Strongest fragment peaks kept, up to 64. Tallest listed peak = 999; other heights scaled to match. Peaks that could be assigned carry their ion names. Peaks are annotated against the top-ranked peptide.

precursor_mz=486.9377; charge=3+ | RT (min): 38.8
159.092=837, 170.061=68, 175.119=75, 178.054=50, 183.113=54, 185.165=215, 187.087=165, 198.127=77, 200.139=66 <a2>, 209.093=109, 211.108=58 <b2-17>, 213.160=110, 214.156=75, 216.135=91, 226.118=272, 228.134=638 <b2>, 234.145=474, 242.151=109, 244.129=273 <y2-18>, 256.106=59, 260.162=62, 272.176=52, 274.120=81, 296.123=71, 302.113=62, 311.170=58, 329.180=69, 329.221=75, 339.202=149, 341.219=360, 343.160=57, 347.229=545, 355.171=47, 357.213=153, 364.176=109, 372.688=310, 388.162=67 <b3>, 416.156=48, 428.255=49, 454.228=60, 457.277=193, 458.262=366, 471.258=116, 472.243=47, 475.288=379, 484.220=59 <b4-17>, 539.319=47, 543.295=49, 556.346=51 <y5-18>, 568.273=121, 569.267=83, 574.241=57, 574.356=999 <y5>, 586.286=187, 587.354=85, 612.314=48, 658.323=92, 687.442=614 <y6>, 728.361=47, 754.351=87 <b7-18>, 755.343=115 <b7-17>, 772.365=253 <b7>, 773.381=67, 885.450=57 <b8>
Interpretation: LNC(cam)LSPSLIAKDK
Reliability: 0.90
Modified residues: carbamidomethylation on C3
Calculated monoisotopic mass: 1457.7912 Da
Precursor error: +0.0 ppm
Share of listed intensity explained: 32%
Protein: Protein FAM217A (FAM217A, Q8IXS0)
Neutral mass: 1457.791 Da
Order not shown by the fragments: L1-N2, L4-S7, I9-K13

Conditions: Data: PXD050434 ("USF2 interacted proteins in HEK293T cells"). Biological source: Homo sapiens. Sample conditions: strain: HEK293T; material: cells; genotype: overexpression of GFP-USF2; treatment: GFP-Trap pull-down (bait GFP-USF2); extract: GFP-Trap eluate. Cleavage enzyme: trypsin. The peptide ions were fragmented by HCD; the mass spectrometer was Orbitrap Exploris 240.